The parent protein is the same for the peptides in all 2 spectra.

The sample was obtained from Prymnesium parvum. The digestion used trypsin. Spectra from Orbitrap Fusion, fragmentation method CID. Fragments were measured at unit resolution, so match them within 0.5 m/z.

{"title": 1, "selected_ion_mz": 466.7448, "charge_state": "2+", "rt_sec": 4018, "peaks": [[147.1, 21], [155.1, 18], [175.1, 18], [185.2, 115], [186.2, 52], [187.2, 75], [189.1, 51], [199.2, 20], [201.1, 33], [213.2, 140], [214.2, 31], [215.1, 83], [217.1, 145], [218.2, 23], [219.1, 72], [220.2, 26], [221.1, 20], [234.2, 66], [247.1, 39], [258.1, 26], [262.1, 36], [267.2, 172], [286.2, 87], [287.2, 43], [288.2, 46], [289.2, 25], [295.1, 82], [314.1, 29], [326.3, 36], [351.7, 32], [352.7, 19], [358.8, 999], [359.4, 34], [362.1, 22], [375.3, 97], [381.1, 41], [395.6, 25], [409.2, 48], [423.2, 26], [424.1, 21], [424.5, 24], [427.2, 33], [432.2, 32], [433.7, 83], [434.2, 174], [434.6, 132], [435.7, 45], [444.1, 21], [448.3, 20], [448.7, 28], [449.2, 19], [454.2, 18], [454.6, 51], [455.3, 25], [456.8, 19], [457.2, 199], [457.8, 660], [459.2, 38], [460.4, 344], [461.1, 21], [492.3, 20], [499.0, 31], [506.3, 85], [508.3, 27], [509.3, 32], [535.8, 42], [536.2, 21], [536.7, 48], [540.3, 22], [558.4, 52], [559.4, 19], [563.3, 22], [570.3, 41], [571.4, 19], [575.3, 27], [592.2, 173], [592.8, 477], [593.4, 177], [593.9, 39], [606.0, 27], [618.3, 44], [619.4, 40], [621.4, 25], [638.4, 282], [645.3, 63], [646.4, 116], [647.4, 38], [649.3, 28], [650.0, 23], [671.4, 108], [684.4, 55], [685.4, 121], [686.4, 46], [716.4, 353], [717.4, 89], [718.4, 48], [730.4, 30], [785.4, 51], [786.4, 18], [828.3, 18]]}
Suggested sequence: DTPLMSIR
Probability correct: 0.99
Competing matches: none in contention
Peak identities: 189.1 [a2] | 217.1 [b2] | 286.2 [a3] | 288.2 [y2] | 314.1 [b3] | 358.8 [y6^2] | 375.3 [y3] | 427.2 [b4] | 457.8 [precursor-18^2] | 506.3 [y4] | 540.3 [b5-18] | 558.4 [b5] | 559.4 [b5 13C] | 645.3 [b6] | 716.4 [y6] | 717.4 [y6 13C]

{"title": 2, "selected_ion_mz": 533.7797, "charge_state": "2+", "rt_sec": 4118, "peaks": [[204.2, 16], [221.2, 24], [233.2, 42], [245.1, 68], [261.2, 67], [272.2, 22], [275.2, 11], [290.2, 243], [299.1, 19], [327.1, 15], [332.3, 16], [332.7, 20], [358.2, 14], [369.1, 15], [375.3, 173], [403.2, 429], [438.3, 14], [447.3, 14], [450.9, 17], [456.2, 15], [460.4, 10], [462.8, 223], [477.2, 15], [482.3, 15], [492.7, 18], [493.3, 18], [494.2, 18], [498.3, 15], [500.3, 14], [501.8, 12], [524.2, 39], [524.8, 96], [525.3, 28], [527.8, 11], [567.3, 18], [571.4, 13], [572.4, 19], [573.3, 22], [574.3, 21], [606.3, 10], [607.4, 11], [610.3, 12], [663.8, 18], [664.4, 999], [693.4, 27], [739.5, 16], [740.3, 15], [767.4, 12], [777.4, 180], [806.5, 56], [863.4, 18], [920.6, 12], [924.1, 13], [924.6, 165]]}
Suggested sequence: AAFLPEYAGK
Probability correct: 0.99
Competing matches: none in contention
Peak identities: 272.2 [b3-18] | 290.2 [b3] | 375.3 [a4] | 403.2 [b4] | 462.8 [y8^2] | 524.8 [precursor-18^2] | 664.4 [y6] | 777.4 [y7] | 924.6 [y8]

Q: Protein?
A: Coatomer subunit alpha (AB1Y20_023311, A0AB34JGL1).

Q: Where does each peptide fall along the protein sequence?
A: DTPLMSIR (404-411), AAFLPEYAGK (1230-1239).

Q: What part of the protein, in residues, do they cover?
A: 1%, that is 18 of 1264 residues.